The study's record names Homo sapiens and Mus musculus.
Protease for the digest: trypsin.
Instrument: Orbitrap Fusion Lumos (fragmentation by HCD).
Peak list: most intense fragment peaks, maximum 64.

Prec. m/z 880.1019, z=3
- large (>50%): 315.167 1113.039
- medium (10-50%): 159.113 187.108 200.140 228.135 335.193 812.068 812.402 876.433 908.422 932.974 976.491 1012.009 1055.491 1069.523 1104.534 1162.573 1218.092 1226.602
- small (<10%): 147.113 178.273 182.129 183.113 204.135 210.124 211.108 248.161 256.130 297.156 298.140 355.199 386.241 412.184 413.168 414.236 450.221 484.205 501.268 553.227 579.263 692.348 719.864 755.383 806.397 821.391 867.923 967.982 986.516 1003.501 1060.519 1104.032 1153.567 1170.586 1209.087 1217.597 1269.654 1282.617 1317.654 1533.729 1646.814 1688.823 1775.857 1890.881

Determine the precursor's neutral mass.
In daltons, 2637.284, from (m/z − 1.00728) × 3.

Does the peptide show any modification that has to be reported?
No, there is none to report.

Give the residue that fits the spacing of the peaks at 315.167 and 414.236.
The match is valine (V): gap 99.069, residue mass 99.068.

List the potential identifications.
#1 SVQVSDASLQNARQVFSEIEDSTK	0.99

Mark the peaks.
147.113 (y1 +K), 248.161 (y2 +T), 335.193 (y3 +S), 450.221 (y4 +D), 579.263 (y5 +E), 692.348 (y6 +I), 821.391 (y7 +E), 908.422 (y8 +S), 1055.491 (y9 +F), 1282.617 (y11 +QV), 719.864 (y12^2 +R), 755.383 (y13^2 +A), 812.402 (y14^2 +N), 876.433 (y15^2 +Q), 932.974 (y16^2 +L), 976.491 (y17^2 +S), 1012.009 (y18^2 +A), 1069.523 (y19^2 +D), 1113.039 (y20^2 +S), 1162.573 (y21^2 +V), 1226.602 (y22^2 +Q), 187.108 (b2 +SV), 315.167 (b3 +Q), 414.236 (b4 +V), 501.268 (b5 +S), 867.923 (y15-17^2), 967.982 (y17-17^2), 1003.501 (y18-17^2), 1060.519 (y19-18^2), 1104.032 (y20-18^2), 1104.534 (y20-17^2), 1153.567 (y21-18^2), 1217.597 (y22-18^2), 1218.092 (y22-17^2), 297.156 (b3-18), 298.140 (b3-17), 159.113 (a2), 386.241 (a4), 200.140 (int(VQ-28)), 228.135 (int(VQ))

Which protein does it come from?
Breast cancer type 2 susceptibility protein (BRCA2, P51587, Homo sapiens), residues 1985 to 2008.